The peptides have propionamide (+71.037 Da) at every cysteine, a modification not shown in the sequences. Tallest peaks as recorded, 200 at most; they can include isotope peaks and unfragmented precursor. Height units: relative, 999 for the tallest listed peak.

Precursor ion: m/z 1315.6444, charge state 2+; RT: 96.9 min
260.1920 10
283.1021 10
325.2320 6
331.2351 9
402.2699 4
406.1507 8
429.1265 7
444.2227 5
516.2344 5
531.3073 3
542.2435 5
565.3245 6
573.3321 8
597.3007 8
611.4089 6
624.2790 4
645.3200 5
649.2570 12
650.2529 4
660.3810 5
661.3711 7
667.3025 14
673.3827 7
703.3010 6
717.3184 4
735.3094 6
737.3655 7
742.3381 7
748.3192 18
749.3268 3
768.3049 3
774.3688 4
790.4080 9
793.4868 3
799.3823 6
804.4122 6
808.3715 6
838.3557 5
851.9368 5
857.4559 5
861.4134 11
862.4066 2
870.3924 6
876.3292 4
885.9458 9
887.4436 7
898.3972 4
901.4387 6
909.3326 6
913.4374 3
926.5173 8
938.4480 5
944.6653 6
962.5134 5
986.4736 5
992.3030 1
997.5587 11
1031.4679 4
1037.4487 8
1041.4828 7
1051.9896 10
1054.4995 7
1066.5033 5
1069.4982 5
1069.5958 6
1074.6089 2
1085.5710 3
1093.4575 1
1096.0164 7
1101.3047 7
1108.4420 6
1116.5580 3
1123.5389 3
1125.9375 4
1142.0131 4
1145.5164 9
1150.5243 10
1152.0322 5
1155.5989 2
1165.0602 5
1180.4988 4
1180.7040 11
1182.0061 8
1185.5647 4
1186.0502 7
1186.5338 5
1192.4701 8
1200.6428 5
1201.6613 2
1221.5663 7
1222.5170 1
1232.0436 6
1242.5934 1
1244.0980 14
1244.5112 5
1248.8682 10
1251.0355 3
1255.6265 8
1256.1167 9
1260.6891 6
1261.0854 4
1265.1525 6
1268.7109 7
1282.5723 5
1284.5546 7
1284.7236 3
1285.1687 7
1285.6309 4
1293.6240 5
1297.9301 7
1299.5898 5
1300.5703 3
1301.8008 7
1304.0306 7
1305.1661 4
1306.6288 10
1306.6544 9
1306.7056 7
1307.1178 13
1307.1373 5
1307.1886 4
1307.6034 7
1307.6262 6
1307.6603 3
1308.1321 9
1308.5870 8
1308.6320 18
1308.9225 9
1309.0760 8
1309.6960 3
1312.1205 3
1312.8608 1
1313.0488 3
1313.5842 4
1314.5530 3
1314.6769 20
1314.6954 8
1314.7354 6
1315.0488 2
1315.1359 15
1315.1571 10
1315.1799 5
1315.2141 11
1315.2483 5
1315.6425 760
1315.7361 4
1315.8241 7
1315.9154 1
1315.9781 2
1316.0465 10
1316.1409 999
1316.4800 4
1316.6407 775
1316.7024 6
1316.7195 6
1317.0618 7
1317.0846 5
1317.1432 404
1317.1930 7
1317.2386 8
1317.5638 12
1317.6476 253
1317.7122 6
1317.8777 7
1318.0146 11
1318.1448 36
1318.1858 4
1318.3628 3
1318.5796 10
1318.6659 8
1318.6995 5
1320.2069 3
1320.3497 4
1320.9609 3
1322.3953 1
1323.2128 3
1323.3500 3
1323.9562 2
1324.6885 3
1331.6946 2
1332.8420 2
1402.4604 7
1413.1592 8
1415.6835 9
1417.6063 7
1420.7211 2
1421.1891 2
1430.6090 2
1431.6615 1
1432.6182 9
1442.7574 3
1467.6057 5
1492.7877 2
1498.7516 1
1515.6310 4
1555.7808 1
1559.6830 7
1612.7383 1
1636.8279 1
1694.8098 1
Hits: unassigned
Measured neutral mass: 2629.274 Da

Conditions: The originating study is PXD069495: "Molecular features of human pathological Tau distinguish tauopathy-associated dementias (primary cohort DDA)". Species: Homo sapiens. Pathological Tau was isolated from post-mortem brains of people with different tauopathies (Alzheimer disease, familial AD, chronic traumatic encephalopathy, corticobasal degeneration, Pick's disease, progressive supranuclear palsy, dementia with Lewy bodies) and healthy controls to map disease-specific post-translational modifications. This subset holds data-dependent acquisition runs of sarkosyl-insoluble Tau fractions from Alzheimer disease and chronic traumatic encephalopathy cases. Sample conditions: material: cerebral cortex; clinical group: chronic traumatic encephalopathy; extract: sarkosyl-insoluble fraction. The proteins had been digested by trypsin. The instrument used was timsTOF Pro.